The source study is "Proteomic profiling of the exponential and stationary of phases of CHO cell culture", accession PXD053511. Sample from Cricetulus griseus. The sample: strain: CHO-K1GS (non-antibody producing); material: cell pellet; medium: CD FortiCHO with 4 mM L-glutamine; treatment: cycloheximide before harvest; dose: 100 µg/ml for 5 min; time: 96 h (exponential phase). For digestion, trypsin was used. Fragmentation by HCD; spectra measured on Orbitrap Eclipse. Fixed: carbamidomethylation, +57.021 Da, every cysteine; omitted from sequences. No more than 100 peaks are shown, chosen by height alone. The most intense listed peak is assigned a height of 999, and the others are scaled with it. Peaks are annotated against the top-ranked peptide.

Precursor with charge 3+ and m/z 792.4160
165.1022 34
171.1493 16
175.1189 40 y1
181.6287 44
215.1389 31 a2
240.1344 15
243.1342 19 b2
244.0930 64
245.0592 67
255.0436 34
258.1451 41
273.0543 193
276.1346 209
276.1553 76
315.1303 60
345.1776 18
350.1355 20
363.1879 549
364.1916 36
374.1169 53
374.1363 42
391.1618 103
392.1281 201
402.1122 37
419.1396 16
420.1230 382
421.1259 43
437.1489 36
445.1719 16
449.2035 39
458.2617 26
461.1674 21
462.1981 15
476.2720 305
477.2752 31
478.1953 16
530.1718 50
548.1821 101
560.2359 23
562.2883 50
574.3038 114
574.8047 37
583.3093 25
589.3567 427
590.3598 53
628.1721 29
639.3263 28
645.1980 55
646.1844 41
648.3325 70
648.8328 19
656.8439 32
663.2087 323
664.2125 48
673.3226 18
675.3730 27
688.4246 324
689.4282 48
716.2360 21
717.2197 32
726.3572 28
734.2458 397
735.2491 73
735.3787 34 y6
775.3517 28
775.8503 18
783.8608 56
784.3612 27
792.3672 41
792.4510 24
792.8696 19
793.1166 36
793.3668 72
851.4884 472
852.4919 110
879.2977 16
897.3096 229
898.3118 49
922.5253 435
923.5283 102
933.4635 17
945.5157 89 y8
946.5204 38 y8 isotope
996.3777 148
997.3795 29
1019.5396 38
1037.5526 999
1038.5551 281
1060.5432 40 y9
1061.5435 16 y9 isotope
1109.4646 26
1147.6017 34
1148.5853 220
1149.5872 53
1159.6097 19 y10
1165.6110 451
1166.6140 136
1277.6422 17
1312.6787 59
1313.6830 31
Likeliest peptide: ELLGSLTQCLTVDPLSTSVWR
Chance of being right: 0.90
Other candidates: none
Formula: C104H171N27O34S | Precursor error: +2.5 ppm | Bond coverage: 6 of 20 | Observed mass: 2374.226 Da | Order not shown by the fragments: E1-L2, L3-T11, P14-L15, S16-W20